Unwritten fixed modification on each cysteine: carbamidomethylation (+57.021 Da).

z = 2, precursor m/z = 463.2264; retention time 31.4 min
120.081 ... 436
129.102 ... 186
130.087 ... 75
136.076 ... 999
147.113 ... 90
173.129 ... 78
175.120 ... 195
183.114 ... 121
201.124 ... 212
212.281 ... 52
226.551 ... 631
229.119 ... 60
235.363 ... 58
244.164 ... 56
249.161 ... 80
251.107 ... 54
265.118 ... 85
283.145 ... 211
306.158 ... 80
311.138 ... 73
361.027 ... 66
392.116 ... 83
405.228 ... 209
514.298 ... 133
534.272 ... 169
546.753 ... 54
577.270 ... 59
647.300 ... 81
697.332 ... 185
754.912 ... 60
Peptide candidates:
#1 EVYEVMR	0.99
Backbone bonds with an ion: 5 of 6 | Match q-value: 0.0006 | Precursor neutral mass: 924.438 Da
Ion assignments: 136.076 [Imm-Y] | 175.120 [y1] | 201.124 [a2] | 229.119 [b2] | 306.158 [y2] | 405.228 [y3] | 534.272 [y4] | 697.332 [y5]

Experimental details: Species: Fomitopsis pinicola. The protease here was trypsin. Instrument for these spectra: Orbitrap Exploris 480.